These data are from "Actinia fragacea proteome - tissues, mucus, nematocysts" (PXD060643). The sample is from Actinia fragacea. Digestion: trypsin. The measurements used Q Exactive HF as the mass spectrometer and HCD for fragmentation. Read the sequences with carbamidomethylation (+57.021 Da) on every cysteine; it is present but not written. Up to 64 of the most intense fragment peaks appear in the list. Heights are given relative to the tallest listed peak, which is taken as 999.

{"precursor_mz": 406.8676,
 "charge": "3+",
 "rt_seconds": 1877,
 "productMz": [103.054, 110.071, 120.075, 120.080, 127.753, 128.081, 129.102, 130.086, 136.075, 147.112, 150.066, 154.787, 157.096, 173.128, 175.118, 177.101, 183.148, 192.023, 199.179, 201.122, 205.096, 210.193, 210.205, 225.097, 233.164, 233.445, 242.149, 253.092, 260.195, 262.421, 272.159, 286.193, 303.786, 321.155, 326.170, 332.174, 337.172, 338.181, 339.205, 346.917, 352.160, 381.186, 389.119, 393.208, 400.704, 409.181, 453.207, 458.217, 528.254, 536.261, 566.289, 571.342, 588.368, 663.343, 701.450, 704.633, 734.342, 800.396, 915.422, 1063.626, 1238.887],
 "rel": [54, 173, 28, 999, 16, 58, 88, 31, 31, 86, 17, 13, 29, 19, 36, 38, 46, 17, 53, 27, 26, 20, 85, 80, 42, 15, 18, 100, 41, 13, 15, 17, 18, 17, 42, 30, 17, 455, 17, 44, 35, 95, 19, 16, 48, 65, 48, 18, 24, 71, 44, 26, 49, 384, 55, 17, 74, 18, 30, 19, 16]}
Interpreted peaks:
y1+	175.118
y2+	338.181
y3+	453.207
y4+	566.289
y5+	663.343
y5++	332.174
y6+	800.396
y6++	400.704
y7+	915.422
y7++	458.217
y9++	536.261
b2+	205.096
y2-NH3+	321.155
a2+	177.101
internal-GV-CO	129.102
internal-GV	157.096
internal-DH-CO	225.097
internal-DH	253.092
internal-PID	326.170
internal-VDH	352.160
internal-GVDH	409.181
imm(H)	110.071
imm(F)	120.080
imm(Y)	136.075
Ranked matches:
1. FGVDHPIDYR | 99%
Elemental formula: C56H79N15O16; Calculated monoisotopic mass: 1217.5829 Da; Backbone bonds with an ion: 9 of 9; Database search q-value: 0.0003; Protein match: Synaptic vesicle membrane protein VAT-1 homolog (LOC116295166, A0A6P8I1L8); Position in protein: 222-231; Stretches of unproven order: none